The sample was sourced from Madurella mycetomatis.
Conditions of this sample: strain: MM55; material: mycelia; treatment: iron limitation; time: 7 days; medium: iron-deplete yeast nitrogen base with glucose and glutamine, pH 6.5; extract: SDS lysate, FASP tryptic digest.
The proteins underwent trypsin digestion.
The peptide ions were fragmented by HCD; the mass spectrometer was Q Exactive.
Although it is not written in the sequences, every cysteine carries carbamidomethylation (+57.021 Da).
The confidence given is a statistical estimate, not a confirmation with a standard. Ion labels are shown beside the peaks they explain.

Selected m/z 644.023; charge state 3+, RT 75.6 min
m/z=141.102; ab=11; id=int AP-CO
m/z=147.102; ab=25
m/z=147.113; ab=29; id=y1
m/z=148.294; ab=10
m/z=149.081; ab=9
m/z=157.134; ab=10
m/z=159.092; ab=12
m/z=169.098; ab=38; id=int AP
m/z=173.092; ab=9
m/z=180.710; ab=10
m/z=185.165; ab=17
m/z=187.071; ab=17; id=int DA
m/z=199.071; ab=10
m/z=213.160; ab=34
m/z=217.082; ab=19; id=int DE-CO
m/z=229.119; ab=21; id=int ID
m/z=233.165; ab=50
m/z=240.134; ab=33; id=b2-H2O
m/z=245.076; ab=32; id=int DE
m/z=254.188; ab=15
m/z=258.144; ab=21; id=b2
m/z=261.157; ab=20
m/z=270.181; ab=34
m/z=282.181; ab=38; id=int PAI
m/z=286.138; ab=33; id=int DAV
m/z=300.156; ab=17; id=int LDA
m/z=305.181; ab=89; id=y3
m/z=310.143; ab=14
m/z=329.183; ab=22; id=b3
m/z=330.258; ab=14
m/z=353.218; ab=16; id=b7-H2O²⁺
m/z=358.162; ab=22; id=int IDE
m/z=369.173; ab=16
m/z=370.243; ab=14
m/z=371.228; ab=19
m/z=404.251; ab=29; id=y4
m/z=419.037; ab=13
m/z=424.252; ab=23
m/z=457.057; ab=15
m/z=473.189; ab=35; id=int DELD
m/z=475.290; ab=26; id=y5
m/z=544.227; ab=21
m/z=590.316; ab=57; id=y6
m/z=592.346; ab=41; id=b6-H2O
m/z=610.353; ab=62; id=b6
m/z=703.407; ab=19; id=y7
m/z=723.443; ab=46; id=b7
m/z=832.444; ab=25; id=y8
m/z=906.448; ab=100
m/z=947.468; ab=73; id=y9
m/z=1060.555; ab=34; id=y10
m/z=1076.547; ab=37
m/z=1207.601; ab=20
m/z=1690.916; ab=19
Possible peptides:
* EKAPAIIFIDELDAVGTK (99%)
Elemental formula: C88H144N20O28; Backbone bonds with an ion: 13 of 17; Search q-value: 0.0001; Protein's organism: Madurella mycetomatis